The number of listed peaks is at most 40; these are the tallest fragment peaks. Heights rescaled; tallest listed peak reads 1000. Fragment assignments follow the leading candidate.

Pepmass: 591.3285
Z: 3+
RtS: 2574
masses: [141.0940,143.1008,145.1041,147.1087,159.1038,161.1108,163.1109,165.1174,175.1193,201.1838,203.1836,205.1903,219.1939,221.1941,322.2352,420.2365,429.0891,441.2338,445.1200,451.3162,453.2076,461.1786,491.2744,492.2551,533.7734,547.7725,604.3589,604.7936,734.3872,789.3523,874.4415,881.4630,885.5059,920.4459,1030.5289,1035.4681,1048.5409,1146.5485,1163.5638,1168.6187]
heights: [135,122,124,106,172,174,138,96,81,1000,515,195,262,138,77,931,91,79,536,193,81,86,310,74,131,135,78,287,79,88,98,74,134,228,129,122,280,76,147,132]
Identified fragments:
y1 +K[+304.2054] 451.3162
y8 1168.6187
b1 +[+304.2054]-D 420.2365
b2 +A 491.2744
b3 +L 604.3589
Call: [+304.2054]-DALGPEGQNIK[+304.2054] and a sodium ion in place of a proton (+21.982 Da), position not fixed by the fragments
Estimated probability: 0.40
Could also be: something else, 0.60

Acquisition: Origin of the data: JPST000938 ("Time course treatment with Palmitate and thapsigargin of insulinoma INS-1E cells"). Taxonomy: Rattus rattus. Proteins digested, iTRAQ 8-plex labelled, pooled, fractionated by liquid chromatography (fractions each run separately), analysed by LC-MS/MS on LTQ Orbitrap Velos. Sample conditions: material: INS-1E insulinoma cells; strain: INS-1E. The protease here was trypsin. MS2 spectra: HCD, acquired on LTQ Orbitrap Velos.